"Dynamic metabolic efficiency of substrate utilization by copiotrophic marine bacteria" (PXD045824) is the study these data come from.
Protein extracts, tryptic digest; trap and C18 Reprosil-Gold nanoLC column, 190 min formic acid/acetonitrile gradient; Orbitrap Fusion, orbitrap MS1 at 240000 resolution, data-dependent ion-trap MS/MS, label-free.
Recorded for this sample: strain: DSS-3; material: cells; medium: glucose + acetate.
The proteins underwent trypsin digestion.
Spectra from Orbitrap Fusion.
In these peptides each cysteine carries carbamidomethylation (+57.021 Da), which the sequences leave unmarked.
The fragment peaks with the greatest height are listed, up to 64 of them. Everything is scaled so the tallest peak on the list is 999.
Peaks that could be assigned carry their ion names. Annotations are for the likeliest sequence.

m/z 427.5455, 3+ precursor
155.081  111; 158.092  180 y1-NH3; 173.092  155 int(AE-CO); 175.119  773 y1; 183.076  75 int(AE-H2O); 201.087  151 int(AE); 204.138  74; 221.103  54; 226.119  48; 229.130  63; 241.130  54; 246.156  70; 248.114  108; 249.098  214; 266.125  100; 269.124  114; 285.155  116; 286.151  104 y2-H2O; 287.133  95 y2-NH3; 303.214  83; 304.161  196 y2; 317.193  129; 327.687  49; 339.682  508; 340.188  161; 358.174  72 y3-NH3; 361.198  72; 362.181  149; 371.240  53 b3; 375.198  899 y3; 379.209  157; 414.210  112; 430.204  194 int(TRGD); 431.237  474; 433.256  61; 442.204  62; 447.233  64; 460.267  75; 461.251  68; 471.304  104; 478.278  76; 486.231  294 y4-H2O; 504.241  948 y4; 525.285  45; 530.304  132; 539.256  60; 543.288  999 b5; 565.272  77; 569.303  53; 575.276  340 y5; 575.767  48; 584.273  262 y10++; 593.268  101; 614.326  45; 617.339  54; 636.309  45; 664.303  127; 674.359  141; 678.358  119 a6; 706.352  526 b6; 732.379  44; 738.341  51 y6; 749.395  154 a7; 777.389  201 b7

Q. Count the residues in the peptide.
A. The peptide has 11 residues.

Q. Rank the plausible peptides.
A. LTRGDYAEAER [confident]
Apparently also in the isolation window: QHLVQGSVNAAR [z=3] - y2 246.156, b2 266.125, y3 317.193, b3 379.209, y4 431.237, b4 478.278, y5 530.304, y6 617.339, y7 674.359